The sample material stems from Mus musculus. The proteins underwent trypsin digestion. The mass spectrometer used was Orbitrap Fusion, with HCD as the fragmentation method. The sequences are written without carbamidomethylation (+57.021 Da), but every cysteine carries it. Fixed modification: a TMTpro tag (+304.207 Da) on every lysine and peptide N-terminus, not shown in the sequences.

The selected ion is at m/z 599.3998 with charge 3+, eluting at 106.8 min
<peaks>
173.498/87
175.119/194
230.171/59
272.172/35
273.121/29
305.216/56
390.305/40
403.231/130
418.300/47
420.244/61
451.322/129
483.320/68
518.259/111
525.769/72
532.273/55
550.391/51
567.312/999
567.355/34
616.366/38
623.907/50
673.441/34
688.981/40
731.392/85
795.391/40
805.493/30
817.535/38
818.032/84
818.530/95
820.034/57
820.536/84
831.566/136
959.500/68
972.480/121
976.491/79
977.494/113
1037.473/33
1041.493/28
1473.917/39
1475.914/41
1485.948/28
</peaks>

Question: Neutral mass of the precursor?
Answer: 1795.178 Da, where the mass equals 3 times (m/z − 1.00728).

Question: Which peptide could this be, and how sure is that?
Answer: DLKPAIVK
Posterior probability: 99%

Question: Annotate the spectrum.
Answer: 305.216 = whole tag, 420.244 = b1, 451.322 = y1, 483.320 = b3^2, 550.391 = y2, 623.907 = b6^2, 673.441 = b7^2, 688.981 = y7^2, 831.566 = y5

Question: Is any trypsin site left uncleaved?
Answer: No, none.

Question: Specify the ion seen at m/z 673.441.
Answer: m/z 673.441, ion b7^2, the first 7 residues (DLKPAIV), charge 2+.

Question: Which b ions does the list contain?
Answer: b1, b3, b6 and b7.